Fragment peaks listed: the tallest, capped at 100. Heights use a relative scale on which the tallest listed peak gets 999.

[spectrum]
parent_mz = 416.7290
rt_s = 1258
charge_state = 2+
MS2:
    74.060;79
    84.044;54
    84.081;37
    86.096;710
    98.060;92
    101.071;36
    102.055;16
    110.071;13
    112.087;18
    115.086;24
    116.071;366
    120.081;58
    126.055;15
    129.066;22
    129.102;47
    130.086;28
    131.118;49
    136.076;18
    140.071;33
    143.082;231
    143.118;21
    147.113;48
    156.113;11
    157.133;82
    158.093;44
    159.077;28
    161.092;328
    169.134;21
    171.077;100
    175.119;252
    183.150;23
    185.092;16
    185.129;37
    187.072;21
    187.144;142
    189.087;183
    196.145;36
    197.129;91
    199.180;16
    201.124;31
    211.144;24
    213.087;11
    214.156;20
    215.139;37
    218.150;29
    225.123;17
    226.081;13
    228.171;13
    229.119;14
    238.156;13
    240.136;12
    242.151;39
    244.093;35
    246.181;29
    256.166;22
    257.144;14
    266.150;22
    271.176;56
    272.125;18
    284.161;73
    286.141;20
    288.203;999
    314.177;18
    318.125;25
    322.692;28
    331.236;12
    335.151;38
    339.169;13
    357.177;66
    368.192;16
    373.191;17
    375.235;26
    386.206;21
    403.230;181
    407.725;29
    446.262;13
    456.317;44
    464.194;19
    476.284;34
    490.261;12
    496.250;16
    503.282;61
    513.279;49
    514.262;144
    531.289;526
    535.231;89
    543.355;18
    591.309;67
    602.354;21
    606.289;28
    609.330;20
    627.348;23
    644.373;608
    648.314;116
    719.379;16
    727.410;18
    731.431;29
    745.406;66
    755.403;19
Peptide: STLQDIR
Match confidence: 0.99
PTMs: none; Monoisotopic mass: 831.4450 Da; Precursor error: -1.9 ppm; Intensity explained: 67%; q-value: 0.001; From protein: GAP40 protein (GAP40, A0A125YP06); Protein positions: 2-8; Organism: Toxoplasma gondii; Measured neutral mass: 831.443 Da
Annotated peaks: [(288.20, "y(2)"), (86.10, "imm. L/I"), (644.37, "y(5)"), (531.29, "y(4)"), (161.09, "a(2)"), (175.12, "y(1)"), (189.09, "b(2)"), (403.23, "y(3)"), (514.26, "y(4)-NH3"), (187.14, "TL-CO internal"), (171.08, "b(2)-H2O"), (197.13, "TL-H2O internal"), (74.06, "imm. T"), (284.16, "b(3)-H2O"), (357.18, "LQD internal"), (271.18, "y(2)-NH3"), (84.04, "imm. Q-NH3"), (513.28, "y(4)-H2O"), (158.09, "y(1)-NH3"), (242.15, "LQ internal"), (215.14, "TL internal"), (101.07, "imm. Q"), (244.09, "QD internal"), (201.12, "DI-CO internal"), (407.73, "prec-H2O^2"), (322.69, "y(5)^2"), (627.35, "y(5)-NH3"), (266.15, "y(4)^2"), (386.21, "y(3)-NH3"), (214.16, "LQ-CO internal"), (727.41, "y(6)-H2O"), (314.18, "y(5)-NH3^2"), (112.09, "imm. R-NH3"), (229.12, "DI internal"), (257.14, "y(4)-H2O^2")]

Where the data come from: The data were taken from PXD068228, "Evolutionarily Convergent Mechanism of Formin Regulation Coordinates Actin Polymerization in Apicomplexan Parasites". Sampled organism(s): Toxoplasma gondii ME49. Sample conditions: strain: ME49; extract: in-gel tryptic digest. Proteins were cut into peptides with trypsin. Measured on Orbitrap Eclipse.